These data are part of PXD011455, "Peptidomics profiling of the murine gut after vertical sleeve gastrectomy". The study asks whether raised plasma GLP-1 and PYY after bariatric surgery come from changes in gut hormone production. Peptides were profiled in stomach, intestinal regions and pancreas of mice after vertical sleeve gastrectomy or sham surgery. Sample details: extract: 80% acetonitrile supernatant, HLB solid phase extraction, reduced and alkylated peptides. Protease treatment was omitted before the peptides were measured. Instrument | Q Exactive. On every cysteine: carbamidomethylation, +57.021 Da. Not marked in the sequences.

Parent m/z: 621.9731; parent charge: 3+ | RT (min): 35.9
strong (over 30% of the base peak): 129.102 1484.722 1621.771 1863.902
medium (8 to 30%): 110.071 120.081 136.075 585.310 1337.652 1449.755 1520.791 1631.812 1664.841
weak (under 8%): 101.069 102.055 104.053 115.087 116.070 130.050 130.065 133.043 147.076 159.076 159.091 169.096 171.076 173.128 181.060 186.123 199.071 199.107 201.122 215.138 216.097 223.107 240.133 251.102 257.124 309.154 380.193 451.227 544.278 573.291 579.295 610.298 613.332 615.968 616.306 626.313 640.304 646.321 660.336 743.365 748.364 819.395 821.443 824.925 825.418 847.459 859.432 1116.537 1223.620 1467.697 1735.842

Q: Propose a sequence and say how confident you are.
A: [+42.0106]-SIHFSSRSTAYPGRGAQ (secure, 99%)

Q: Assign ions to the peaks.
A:
- y1, 147.076
- y6, 585.310
- y7, 748.364
- y8, 819.395
- y13, 1337.652
- y14, 1484.722
- y15, 1621.771
- b1, 130.050
- b3, 380.193
- b10, 1116.537
- b11^2, 640.304
- b16^2, 859.432
- y3-H2O, 257.124
- y11-H2O^2, 573.291
- y13-H2O^2, 660.336
- y14-NH3, 1467.697
- a1, 102.055
- a2, 215.138
- precursor-H2O^3, 615.968
- precursor-NH3^3, 616.306
- precursor, 1863.902
- imm(Q), 101.069
- imm(H), 110.071
- imm(F), 120.081
- imm(Y), 136.075

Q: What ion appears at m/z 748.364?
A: m/z 748.364: y7, the last 7 residues (YPGRGAQ), charge 1+.